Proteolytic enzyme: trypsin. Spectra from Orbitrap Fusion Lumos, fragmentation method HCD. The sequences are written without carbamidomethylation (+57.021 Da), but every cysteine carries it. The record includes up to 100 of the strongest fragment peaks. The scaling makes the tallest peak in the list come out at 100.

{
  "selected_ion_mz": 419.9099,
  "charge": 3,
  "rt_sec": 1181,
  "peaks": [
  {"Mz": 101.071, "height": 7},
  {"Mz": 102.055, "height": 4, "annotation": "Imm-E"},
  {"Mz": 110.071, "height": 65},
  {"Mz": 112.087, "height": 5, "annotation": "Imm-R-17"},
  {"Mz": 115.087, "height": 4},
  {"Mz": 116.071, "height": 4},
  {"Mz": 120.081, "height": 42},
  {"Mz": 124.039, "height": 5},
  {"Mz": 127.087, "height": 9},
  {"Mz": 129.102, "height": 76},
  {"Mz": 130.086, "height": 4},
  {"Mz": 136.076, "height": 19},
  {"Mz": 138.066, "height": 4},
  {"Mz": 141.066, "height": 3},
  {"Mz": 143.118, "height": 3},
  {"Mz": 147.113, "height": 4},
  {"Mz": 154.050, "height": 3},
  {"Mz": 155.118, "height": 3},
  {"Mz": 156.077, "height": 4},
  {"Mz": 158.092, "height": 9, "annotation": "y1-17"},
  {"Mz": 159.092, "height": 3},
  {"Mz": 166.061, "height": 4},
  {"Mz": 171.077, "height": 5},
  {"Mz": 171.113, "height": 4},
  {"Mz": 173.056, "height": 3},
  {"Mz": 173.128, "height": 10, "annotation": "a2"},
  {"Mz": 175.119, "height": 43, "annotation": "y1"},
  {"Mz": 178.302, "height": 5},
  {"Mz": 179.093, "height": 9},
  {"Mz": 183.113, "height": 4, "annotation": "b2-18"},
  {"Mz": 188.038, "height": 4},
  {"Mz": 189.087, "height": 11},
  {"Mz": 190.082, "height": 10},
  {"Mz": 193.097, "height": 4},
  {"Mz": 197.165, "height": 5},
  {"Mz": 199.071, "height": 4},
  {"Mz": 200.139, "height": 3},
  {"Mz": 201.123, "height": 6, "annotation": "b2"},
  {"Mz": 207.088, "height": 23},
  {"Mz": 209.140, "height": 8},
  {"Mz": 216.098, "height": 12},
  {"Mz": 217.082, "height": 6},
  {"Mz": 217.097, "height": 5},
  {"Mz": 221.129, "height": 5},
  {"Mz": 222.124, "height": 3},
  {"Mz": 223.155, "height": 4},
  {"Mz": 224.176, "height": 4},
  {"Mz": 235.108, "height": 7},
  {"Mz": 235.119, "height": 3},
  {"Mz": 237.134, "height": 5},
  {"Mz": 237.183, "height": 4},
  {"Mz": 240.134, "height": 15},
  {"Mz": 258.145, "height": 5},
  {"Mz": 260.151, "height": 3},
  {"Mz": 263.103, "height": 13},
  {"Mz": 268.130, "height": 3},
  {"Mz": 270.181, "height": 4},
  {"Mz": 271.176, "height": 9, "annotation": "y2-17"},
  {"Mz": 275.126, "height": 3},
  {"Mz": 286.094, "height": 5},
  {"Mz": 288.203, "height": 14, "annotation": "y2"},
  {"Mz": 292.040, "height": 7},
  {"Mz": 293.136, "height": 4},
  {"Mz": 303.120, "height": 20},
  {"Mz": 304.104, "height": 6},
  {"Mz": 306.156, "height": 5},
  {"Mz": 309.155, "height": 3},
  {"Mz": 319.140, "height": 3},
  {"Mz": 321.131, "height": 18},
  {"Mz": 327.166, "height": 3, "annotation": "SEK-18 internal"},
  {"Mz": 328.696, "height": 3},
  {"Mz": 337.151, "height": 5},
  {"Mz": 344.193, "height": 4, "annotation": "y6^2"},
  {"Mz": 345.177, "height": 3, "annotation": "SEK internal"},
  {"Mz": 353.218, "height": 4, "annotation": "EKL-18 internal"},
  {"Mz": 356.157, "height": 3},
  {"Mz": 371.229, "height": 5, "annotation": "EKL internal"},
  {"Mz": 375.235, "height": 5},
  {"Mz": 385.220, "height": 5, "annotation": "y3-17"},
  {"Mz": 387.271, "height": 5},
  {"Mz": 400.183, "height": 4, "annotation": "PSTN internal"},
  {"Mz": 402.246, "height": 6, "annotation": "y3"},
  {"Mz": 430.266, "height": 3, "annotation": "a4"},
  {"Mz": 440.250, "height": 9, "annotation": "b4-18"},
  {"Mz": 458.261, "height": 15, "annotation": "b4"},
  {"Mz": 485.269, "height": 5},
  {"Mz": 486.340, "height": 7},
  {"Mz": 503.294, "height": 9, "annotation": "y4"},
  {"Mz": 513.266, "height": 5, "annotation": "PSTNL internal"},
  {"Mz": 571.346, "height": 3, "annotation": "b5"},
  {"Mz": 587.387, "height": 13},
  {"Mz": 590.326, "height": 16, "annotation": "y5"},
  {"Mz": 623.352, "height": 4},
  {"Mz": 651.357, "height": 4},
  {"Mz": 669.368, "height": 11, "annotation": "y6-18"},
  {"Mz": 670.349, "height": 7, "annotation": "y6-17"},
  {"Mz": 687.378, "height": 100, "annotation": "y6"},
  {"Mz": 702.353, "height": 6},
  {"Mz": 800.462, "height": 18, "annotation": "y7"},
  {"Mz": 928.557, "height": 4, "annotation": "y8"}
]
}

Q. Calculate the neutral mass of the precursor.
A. Take the m/z, subtract 1.00728, multiply what remains by 3, and you get 1256.708 Da.

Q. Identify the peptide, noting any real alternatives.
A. LSEKLPSTNLR
Certainty: 0.99

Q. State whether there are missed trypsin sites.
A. 1 missed, following K4.

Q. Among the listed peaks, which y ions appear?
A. y1, y2, y3, y4, y5, y6, y7 and y8.

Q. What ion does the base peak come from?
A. The annotation at m/z 687.378 is y6, which stands for the last 6 residues (PSTNLR), charge 1+.

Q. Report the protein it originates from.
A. 4-hydroxyphenylpyruvate dioxygenase (O3P69_012295, A0AAW0TD98), residues 170 to 180.